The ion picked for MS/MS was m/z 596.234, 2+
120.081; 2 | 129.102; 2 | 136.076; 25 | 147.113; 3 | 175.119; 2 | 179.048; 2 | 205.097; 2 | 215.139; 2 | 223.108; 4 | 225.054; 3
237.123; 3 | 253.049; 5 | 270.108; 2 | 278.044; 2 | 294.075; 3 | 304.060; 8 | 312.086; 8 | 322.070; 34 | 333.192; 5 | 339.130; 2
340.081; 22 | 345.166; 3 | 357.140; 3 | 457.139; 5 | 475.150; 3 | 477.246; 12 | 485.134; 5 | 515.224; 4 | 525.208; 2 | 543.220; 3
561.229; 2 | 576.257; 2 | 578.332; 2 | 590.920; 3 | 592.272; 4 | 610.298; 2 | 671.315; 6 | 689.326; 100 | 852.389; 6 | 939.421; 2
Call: C[+47.9847]TSYPDGSWK (85%) or none of these (15%)
Modifications: trioxidation on C1
Molecular formula: C50H70N12O20S
Calculated monoisotopic mass: 1190.4550 Da
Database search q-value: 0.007
Protein: Thrombospondin-1 (THBS1, P07996)
Explained peaks: 147.11 is y1 | 333.19 is y2 | 477.25 is y4 | 592.27 is y5 | 689.33 is y6 | 345.17 is y6²⁺ | 852.39 is y7 | 939.42 is y8 | 253.05 is b2 | 340.08 is b3 | 129.10 is y1-H2O | 671.32 is y6-H2O | 322.07 is b3-H2O | 485.13 is b4-H2O | 225.05 is a2 | 312.09 is a3 | 270.11 is internal PDG | 357.14 is internal PDGS | 543.22 is internal PDGSW | 136.08 is imm(Y)

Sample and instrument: Origin (species): Homo sapiens. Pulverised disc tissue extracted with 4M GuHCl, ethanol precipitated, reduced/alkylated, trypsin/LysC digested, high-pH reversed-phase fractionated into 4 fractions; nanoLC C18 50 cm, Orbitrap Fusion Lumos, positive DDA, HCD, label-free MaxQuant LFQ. Sample conditions: material: intervertebral disc; extract: 4M guanidine hydrochloride extract, tryptic peptides; fraction: high pH reversed-phase fraction 2. The protein sample was treated with trypsin for digestion. Data were collected with HCD fragmentation on Orbitrap Fusion Lumos.